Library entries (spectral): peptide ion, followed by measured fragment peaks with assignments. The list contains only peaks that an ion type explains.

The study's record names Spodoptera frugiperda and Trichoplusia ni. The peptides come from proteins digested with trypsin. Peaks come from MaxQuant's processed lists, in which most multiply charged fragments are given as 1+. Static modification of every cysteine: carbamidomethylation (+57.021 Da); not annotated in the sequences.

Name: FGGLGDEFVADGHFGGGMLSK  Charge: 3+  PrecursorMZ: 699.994
110.0715 89 imm. H
120.0809 999 imm. F
129.1023 89 y1-H2O+
130.0863 62 y1-NH3+
143.1178 138 internal GL-CO
147.1127 102 y1+
171.1127 49 internal GL
173.0556 56 internal GD
177.1021 79 a2+
205.0970 194 b2+
228.1341 48 internal GGL
234.1450 110 y2+
245.0764 37 internal DE
259.1079 39 internal EF-H2O
262.1184 320 b3+
277.1171 46 internal EF
302.0983 89 internal GDE
449.1671 42 internal GDEF
649.3328 89 y7+
796.4000 86 y8+
933.4625 41 y9+
990.4810 87 y10+
1105.5085 67 y11+
1176.5448 159 y12+
1275.6125 70 y13+
1422.6818 45 y14+
Certainty: 0.99

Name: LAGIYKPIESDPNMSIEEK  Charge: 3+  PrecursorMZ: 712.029
129.1026 999 y1-H2O+
130.0866 110 y1-NH3+
136.0759 486 imm. Y
147.1130 207 y1+
157.1338 720 a2+
183.1134 83 internal SI-H2O
183.1494 186 internal PI-CO
185.1287 450 b2+
201.1236 107 internal SI
211.1444 115 internal PI
212.1032 240 internal PN
242.1502 444 b3+
258.1454 147 y2-H2O+
276.1555 160 y2+
292.1662 503 internal YK
340.1868 108 internal PIE
343.1425 73 internal PNM
387.1885 154 y3-H2O+
542.2479 185 internal PIESD
605.3155 183 y5+
736.3544 169 y6+
850.3966 151 y7+
930.4270 101 y8-NH3+
947.4503 733 y8+
1149.5135 76 y10+
1488.6904 230 y13+
Certainty: 0.99